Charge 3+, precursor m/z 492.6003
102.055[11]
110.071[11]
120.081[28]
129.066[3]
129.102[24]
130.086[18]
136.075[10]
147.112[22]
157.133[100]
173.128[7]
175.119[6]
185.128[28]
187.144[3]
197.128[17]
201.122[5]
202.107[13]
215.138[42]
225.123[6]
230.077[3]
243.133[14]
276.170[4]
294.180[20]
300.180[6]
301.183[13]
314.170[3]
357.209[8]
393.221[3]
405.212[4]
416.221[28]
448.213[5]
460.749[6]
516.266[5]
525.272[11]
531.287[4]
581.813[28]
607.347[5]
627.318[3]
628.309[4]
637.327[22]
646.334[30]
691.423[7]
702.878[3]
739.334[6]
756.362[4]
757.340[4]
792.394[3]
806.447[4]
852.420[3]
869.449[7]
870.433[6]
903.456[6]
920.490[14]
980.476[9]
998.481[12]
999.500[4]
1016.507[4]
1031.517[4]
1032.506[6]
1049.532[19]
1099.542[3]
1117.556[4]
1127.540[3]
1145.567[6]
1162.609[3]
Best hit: ALELENDRLQFK
ID confidence: 99%
Modifications: none; Monoisotopic mass: 1474.7780 Da; Explained intensity: 67%; Cleavages seen: 9 of 11; Source protein: Lamin-B2 (lmnb2, B3DFN3); Residues: 46-57; Species: Danio rerio; Neutral mass: 1474.779 Da; Residues the ladder does not order: R8-Q10
Explained peaks: 102.06 immonium E | 120.08 immonium F | 129.10 y1-H2O | 130.09 y1-NH3 | 147.11 y1 | 157.13 a2 | 185.13 b2 | 215.14 internal LE-CO | 225.12 internal LE-H2O | 230.08 internal ND | 243.13 internal LE | 276.17 y2-H2O | 294.18 y2 | 314.17 b3 | 405.21 y3-NH3 | 460.75 y7^2 | 516.27 y8-H2O^2 | 525.27 y8^2 | 581.81 y9^2 | 637.33 y10-H2O^2 | 646.33 y10^2 | 691.42 y5 | 702.88 y11^2 | 806.45 y6 | 920.49 y7 | 1031.52 y8-H2O | 1032.51 y8-NH3 | 1049.53 y8 | 1162.61 y9

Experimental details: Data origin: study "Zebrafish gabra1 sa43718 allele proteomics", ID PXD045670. Origin (species): Danio rerio. Proteomics of whole brain homogenates from zebrafish larvae carrying the gabra1 sa43718 nonsense allele compared with wildtype siblings. Pools of nine brains per genotype with two biological replicates were analysed to find proteins with abnormal expression after loss of gabra1 function. Sample details: material: whole brain homogenate. The proteins were cleaved with trypsin. Recorded on Q Exactive.